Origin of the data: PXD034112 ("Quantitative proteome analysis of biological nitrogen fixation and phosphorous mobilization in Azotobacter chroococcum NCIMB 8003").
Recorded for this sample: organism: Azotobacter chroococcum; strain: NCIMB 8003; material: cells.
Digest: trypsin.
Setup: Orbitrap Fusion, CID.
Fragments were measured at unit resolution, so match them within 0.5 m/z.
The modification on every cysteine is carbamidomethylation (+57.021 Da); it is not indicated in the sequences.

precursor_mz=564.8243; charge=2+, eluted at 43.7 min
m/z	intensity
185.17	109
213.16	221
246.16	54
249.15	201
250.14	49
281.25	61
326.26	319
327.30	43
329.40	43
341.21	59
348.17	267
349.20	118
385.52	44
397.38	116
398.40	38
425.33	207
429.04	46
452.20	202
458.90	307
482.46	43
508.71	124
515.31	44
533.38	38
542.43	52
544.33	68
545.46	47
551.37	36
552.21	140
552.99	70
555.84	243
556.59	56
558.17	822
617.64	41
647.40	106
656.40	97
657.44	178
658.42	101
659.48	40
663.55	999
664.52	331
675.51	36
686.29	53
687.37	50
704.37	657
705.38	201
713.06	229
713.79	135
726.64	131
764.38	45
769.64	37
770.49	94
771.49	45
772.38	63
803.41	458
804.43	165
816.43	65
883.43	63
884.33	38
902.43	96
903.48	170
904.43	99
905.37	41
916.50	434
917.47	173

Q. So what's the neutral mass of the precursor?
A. 1127.634 Da; that is (m/z − 1.00728) times 2.

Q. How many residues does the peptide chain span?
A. Residue count: 11.

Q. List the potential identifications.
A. VLLVGNGDDVK
Match confidence: very high, 99%
Lower-ranked matches: n/a

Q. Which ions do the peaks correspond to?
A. [(704.37, "y7"), (803.41, "y8"), (916.50, "y9"), (326.26, "b3"), (458.90, "y9++"), (555.84, "p-H2O++"), (213.16, "b2"), (425.33, "b4"), (705.38, "y7 isotope"), (917.47, "y9 isotope"), (804.43, "y8 isotope"), (397.38, "a4"), (185.17, "a2"), (647.40, "y6"), (883.43, "b9"), (246.16, "y2"), (686.29, "y7-H2O"), (482.46, "b5"), (533.38, "y5"), (884.33, "b9 isotope")]

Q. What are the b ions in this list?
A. b2, b3, b4, b5 and b9.

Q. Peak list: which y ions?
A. y2, y5, y6, y7, y8 and y9.

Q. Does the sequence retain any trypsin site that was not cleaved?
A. None present.